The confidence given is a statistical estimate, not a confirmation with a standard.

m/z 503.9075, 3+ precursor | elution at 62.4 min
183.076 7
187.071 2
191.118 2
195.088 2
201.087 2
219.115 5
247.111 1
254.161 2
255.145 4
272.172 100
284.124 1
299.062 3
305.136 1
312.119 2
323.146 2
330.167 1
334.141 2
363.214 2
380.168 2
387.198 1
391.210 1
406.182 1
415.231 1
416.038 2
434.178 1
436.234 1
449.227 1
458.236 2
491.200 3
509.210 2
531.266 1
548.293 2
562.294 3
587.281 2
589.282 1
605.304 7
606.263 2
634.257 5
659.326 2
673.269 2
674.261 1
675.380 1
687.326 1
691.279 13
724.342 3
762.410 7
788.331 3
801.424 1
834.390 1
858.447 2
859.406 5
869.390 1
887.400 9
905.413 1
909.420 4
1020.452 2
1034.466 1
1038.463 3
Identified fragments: 272.172 -> y2 +PR, 387.198 -> y3 +D, 458.236 -> y4 +A, 605.304 -> y5 +F, 801.424 -> y7 +PV, 858.447 -> y8 +G, 201.087 -> b2 +EA, 905.413 -> b9, 254.161 -> y2-H2O, 255.145 -> y2-NH3, 183.076 -> b2-H2O, 312.119 -> b3-H2O, 634.257 -> b6-H2O, 691.279 -> b7-H2O, 788.331 -> b8-H2O, 887.400 -> b9-H2O, 1034.466 -> b10-H2O, 187.071 -> internal-EG, 195.088 -> internal-HG, 284.124 -> internal-ADP, 323.146 -> internal-GQH, 380.168 -> internal-GQHG, 391.210 -> internal-HGPV, 415.231 -> internal-PVFA
Matches: {"EAEGQHGPVFADPR": "firm, 99%"}
Elemental formula: C65H96N20O22 | Calculated mass: 1508.7008 Da | Precursor error: -0.1 ppm | Backbone bonds with an ion: 7 of 13 | Protein: NADH dehydrogenase I, subunit 5 (ndhF, Q8KEB5) | Residues: 578-591 | Taxon: Chlorobaculum tepidum | Residues whose order the peaks leave open: E1-A2, E3-H6, P8-V9, P13-R14
Likely also present: M[Oxidation]VSISNVSR, charge 2, m/z 504.76; its peaks: 247.111 -> b2, 334.141 -> b3, 562.294 -> y5, 675.380 -> y6, 762.410 -> y7

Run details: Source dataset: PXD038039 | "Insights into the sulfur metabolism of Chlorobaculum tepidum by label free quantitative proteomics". In terms of species, the sample is from Chlorobaculum tepidum TLS. Sample conditions: material: whole cell lysate; time: 20 hours post incubation. The sample was digested using trypsin. Ion dissociation was performed by HCD.